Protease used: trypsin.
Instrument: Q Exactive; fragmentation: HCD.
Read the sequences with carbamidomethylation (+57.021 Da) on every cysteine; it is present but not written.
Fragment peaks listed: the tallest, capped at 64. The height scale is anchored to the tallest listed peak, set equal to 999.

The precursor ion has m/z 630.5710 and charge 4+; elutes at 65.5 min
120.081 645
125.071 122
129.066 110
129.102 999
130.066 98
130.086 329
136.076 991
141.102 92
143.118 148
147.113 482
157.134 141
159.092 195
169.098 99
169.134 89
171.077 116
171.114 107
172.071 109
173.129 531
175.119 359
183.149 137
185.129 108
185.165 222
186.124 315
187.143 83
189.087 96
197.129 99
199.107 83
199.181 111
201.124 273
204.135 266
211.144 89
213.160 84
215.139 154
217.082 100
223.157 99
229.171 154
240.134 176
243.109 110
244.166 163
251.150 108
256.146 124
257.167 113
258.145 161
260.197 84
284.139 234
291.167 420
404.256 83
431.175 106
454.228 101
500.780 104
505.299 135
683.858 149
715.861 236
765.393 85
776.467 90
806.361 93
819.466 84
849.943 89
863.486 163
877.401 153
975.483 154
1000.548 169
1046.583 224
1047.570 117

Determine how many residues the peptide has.
A total of 23 residues.

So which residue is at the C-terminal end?
Lysine, K.

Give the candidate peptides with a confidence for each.
* EKVDYGNAIVPWM[Oxidation]HSTGITISGK [confident]

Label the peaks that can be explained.
  147.113 y1
  204.135 y2
  291.167 y3
  404.256 y4
  505.299 y5
  863.486 y9
  1000.548 y10
  500.780 y10²⁺
  715.861 y13²⁺
  765.393 y14²⁺
  258.145 b2
  806.361 b7
  877.401 b8
  129.102 y1-H2O
  130.086 y1-NH3
  186.124 y2-H2O
  683.858 y13-CH4SO²⁺
  240.134 b2-H2O
  454.228 b4-H2O
  243.109 int GNA
  431.175 int PWM[Oxidation]
  136.076 imm. Y
  159.092 imm. W

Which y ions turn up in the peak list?
y1, y2, y3, y4, y5, y9, y10, y13 and y14.

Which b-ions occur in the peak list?
b2, b7 and b8.

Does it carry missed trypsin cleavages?
Missed cleavages: 1; C-terminal to K2.

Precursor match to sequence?
Theory gives m/z 630.5704; the error is then +0.9 ppm.